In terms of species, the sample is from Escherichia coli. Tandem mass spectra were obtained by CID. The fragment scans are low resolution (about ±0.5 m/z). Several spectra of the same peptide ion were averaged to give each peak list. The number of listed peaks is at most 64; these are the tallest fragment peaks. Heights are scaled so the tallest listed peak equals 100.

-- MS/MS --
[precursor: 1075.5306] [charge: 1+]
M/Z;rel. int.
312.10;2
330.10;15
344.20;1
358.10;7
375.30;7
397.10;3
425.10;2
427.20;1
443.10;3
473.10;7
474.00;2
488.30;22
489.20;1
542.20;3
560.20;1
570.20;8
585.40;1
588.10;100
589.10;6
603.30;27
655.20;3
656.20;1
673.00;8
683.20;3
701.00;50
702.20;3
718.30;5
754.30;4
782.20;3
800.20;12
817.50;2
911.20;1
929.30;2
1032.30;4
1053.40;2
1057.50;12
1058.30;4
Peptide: Q[-17.0265]FVDDLVEK
Estimated confidence: very high
Other candidates: none in contention
PTMs: cyclisation to pyroglutamate on Q1
Elemental formula: C49H74N10O17
Calculated monoisotopic mass: 1074.5233 Da
Intensity explained: 78%
Bonds covered: 5 of 8
From protein: L-serine dehydratase 1 (sdaA, P16095)
Residues whose order the peaks leave open: Q1-V3, E8-K9
Assigned peaks:
330.10  a3
488.30  y4
489.20  y4 M+1
570.20  b5-H2O
588.10  b5
589.10  b5 M+1
603.30  y5
683.20  b6-H2O
701.00  b6
718.30  y6
800.20  b7
1057.50  precursor-H2O